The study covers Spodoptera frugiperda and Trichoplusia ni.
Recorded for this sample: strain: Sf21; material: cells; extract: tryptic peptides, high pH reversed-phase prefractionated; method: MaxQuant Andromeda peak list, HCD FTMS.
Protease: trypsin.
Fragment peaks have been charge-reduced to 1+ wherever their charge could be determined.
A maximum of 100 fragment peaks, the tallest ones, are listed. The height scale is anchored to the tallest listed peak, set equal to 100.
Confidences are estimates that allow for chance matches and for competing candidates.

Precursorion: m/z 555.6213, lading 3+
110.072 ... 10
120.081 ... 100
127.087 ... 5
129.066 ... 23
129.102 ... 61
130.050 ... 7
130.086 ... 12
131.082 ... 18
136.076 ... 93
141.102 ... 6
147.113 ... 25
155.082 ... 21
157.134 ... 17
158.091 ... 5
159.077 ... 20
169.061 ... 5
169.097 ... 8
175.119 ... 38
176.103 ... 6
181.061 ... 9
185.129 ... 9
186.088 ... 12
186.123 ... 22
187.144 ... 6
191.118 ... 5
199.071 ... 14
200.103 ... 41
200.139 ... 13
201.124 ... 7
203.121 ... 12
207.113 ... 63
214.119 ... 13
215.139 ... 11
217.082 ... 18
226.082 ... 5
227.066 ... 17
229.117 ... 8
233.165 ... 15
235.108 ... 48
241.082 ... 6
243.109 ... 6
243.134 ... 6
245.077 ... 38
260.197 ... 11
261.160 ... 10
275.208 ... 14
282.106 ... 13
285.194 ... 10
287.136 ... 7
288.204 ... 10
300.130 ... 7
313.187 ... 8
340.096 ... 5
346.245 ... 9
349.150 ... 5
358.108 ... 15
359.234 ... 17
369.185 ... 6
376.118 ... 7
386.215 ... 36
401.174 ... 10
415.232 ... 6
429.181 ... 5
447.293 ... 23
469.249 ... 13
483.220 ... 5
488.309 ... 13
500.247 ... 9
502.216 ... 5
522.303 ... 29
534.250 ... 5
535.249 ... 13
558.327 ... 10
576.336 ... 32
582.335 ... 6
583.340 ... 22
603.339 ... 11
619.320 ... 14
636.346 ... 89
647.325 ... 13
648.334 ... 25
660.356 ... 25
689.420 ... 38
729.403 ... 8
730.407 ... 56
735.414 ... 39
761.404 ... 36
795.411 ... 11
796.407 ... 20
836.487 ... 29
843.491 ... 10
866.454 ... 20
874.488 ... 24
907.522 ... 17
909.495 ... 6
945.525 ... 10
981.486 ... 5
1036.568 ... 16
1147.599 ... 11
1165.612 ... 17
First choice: TGQNVEEAFLETAKK
Assignment confidence: 0.99
Chemical formula: C72H117N19O26
Calculated monoisotopic mass: 1663.8417 Da
Precursor error: +0.2 ppm
Backbone bonds with an ion: 13 of 14
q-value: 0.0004
Precursor neutral mass: 1663.842 Da
Fragment annotation:
m/z 120.081: imm. F
m/z 129.102: y1-H2O
m/z 689.420: y6
m/z 576.336: y5
m/z 836.487: y7
m/z 147.113: y1
m/z 447.293: y4
m/z 159.077: b2
m/z 131.082: a2
m/z 1165.612: y10
m/z 907.522: y8
m/z 1036.568: y9
m/z 275.208: y2
m/z 130.086: y1-NH3
m/z 1147.599: y10-H2O
m/z 558.327: y5-H2O
m/z 401.174: b4
m/z 346.245: y3
m/z 500.247: b5
m/z 287.136: b3
m/z 300.130: int GQN
m/z 483.220: b5-NH3